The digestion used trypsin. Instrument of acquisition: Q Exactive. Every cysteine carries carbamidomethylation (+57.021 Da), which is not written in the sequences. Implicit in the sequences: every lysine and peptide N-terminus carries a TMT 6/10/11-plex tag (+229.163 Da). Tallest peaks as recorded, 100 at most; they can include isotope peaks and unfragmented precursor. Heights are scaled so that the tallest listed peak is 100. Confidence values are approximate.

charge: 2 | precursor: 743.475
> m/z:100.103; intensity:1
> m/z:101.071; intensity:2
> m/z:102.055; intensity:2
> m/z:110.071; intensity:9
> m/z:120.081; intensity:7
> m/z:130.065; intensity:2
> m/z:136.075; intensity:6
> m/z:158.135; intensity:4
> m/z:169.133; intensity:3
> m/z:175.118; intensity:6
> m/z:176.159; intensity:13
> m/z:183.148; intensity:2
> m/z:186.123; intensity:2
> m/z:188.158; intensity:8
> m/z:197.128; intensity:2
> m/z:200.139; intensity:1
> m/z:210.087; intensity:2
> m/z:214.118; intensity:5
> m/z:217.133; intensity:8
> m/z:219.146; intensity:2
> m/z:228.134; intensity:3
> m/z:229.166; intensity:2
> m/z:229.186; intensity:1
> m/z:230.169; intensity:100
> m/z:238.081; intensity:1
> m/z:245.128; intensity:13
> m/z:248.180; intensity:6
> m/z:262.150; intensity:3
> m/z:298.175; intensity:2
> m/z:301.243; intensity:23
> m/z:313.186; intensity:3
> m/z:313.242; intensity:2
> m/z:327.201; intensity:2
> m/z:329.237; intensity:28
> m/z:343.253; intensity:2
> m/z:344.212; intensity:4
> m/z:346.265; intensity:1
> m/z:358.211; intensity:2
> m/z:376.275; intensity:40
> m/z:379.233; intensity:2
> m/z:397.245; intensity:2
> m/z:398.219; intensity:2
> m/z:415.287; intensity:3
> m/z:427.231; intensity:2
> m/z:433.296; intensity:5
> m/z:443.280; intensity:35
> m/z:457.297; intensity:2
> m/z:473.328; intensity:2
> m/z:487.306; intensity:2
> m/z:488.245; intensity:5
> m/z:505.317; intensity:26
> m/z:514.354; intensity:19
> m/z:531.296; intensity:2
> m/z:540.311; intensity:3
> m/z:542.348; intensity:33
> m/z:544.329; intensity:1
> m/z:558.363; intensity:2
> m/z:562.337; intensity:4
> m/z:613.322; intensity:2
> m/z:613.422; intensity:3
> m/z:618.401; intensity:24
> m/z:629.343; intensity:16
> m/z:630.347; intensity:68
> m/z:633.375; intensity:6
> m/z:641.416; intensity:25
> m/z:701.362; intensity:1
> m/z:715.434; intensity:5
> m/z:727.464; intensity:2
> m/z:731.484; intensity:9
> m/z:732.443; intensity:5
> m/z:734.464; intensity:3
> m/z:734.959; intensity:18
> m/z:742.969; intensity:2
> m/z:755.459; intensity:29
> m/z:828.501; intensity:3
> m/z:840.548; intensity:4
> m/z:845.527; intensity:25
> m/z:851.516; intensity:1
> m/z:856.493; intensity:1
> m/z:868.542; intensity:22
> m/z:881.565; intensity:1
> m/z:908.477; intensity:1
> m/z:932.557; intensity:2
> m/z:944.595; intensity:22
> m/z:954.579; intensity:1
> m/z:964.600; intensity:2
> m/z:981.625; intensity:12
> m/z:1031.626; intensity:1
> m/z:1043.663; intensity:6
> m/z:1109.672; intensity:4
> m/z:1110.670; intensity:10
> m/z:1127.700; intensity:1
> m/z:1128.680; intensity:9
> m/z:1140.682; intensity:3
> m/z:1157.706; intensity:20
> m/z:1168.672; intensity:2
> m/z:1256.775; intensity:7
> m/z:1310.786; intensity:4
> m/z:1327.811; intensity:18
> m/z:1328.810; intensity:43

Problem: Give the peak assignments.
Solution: y(1)+ +K (376.275) | y(2)+ +E (505.317) | y(3)+ +I (618.401) | y(4)+ +I (731.484) | y(5)+ +N (845.527) | y(6)+ +V (944.595) | y(7)+ +V (1043.663) | y(8)+ +N (1157.706) | b(1)+ +V (329.237) | b(2)+ +N (443.280) | b(3)+ +V (542.348) | b(4)+ +V (641.416) | b(5)+ +N (755.459) | b(6)+ +I (868.542) | b(7)+ +I (981.625) | b(8)+ +E (1110.670) | y(2)-H2O+ (487.306) | y(5)-NH3+ (828.501) | y(8)-NH3+ (1140.682) | b(6)-NH3+ (851.516) | b(7)-NH3+ (964.600) | a(1)+ (301.243) | a(2)+ (415.287) | a(3)+ (514.354) | a(4)+ (613.422) | a(5)+ (727.464) | a(6)+ (840.548) | prec-H2O++ (734.464) | prec-NH3++ (734.959) | int. NV-CO (186.123) | int. NI-CO (200.139) | int. NV (214.118) | int. NI (228.134) | int. NVV (313.186) | int. VNI (327.201) | int. NVVN (427.231) | imm. E (102.055) | whole tag (230.169)

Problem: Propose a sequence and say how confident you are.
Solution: VNVVNIIEK (99%)

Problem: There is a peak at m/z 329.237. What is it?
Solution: m/z 329.237 is due to b(1)+, that is, the first residue (V), charge 1+.

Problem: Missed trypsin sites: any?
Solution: No, none.

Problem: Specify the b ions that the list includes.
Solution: b1, b2, b3, b4, b5, b6, b7 and b8.